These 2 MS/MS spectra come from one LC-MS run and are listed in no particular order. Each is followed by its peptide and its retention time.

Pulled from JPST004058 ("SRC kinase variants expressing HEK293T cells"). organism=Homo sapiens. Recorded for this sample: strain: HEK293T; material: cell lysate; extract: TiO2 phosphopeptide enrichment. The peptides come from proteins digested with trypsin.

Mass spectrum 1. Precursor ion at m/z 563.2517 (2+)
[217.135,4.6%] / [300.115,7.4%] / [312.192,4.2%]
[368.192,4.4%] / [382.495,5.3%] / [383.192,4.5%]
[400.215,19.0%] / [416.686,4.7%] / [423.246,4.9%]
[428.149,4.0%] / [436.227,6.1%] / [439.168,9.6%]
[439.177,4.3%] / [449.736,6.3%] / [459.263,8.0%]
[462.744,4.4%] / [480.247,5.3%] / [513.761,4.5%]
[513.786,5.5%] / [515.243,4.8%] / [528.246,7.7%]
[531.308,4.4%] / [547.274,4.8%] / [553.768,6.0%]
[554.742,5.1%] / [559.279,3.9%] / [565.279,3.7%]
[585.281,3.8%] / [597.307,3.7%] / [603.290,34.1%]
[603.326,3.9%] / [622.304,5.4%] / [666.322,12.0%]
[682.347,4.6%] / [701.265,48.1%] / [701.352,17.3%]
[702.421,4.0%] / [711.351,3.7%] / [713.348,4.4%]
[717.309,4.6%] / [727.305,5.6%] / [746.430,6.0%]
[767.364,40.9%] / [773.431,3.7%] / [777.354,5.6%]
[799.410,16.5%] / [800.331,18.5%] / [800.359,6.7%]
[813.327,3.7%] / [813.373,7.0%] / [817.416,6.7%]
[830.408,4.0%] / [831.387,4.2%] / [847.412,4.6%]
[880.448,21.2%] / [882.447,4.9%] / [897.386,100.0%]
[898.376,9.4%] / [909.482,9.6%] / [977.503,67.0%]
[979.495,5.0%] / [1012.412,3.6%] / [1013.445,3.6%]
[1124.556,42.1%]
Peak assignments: {"439.17": "y3 +S[Phospho]PR", "701.27": "y5 +FD", "800.33": "y6 +V", "897.39": "y7 +P", "1012.41": "y8 +D", "603.29": "y5-H3PO4", "799.41": "y7-H3PO4", "554.74": "parent-NH3^2"}
Proposed sequence: LDPVFDS[Phospho]PR (very strong)
RT: 31.3 min

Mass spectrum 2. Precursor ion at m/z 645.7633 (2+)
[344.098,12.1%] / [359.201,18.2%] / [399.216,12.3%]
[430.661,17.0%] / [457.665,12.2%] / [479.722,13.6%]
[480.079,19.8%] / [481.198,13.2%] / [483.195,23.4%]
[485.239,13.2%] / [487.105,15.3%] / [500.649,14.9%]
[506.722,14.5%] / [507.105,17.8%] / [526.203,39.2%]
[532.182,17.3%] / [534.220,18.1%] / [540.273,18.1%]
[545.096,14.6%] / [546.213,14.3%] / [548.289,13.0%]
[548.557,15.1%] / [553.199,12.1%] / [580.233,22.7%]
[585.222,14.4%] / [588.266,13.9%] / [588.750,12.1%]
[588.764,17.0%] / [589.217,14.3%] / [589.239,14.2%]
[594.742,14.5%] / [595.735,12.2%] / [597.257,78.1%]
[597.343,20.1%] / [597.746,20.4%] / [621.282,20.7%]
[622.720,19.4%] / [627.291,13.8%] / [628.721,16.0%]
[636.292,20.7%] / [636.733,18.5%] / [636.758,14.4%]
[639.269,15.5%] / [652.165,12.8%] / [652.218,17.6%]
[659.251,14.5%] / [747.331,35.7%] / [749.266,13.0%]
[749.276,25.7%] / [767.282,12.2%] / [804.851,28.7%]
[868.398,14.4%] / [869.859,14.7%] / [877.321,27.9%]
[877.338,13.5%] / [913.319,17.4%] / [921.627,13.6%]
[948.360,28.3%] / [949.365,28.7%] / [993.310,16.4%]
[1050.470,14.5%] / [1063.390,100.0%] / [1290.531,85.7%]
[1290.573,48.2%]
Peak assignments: {"749.27": "y5", "877.32": "y6 +Q", "948.36": "y7 +A", "1063.39": "y8 +D", "588.75": "y9^2 +L", "580.23": "y9-NH3^2", "767.28": "b6-H2O", "636.76": "parent-H2O^2", "949.37": "y7 iso1"}
Proposed sequence: NLDAQY[Phospho]EMAR (very strong)
RT: 22.8 min